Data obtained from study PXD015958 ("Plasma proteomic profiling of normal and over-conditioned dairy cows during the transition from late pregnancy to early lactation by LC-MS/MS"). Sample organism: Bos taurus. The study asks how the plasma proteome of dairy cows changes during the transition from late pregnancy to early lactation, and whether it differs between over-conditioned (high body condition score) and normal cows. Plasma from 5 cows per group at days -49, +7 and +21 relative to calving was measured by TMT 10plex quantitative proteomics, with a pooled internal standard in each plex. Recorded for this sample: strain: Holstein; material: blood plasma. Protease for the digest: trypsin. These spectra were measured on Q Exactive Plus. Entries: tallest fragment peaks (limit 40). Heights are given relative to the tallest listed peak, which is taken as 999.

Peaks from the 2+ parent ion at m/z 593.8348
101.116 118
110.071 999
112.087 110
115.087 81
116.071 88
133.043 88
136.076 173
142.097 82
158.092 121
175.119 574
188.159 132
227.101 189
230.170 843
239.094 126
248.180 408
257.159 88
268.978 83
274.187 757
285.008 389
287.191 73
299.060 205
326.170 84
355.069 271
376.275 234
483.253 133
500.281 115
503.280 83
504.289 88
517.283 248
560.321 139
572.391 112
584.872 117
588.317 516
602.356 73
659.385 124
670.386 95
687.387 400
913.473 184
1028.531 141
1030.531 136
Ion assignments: 175.12 = y_1, 274.19 = y_2, 500.28 = y_4, 670.39 = y_6, 287.19 = b_1, 517.28 = b_3, 588.32 = b_4, 687.39 = b_5, 913.47 = b_7, 158.09 = y_1-NH3, 257.16 = y_2-NH3, 483.25 = y_4-NH3, 560.32 = a_4, 326.17 = internal-VPE, 112.09 = R-NH3 immonium, 230.17 = intact tag
Top hit: [+229.1629]-GTEAVPEVR
Conf.: 0.99
PTMs: a TMT 6/10/11-plex tag on the N-terminus; Formula: C48[13C]4H88N13[15N]O17; Calculated mass: 1185.6556 Da; Neutral mass: 1185.655 Da